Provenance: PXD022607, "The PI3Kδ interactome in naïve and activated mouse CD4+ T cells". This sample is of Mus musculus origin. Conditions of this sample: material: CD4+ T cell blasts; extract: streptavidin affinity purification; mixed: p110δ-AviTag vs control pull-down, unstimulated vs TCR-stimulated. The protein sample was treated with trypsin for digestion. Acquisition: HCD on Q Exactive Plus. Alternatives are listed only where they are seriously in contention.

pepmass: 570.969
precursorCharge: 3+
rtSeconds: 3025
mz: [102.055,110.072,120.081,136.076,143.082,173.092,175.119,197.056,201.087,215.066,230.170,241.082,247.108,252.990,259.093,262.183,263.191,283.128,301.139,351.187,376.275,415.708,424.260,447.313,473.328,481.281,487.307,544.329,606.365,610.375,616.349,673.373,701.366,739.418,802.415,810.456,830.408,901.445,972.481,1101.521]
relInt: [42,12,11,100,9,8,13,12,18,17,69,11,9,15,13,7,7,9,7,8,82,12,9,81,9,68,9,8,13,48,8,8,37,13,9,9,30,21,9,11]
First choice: (tmt)-NK(succ)EEAAEYAK(tmt)
Estimated confidence: 90%
Modified residues: a TMT 6/10/11-plex tag on the N-terminus, succinylation on K2 and a TMT 6/10/11-plex tag on K10 | Elemental formula: C69[13C]8H121N15[15N]2O26 | Bond coverage: 7 of 9 | Protein match: Small ribosomal subunit protein eS6 (Rps6, P62754) | Precursor neutral mass: 1709.885 Da
What each peak is:
136.076  imm. Y
376.275  y(1)
447.313  y(2)
230.170  cleaved tag
610.375  y(3)
102.055  imm. E
701.366  b(3)
830.408  b(4)
901.445  b(5)
201.087  int EA
739.418  y(4)
259.093  int EE
415.708  b(4)++
241.082  int EE-H2O
1101.521  b(7)
972.481  b(6)
810.456  y(5)
143.082  int AA
802.415  a(4)
351.187  b(3)++
173.092  int EA-CO
544.329  a(2)
673.373  a(3)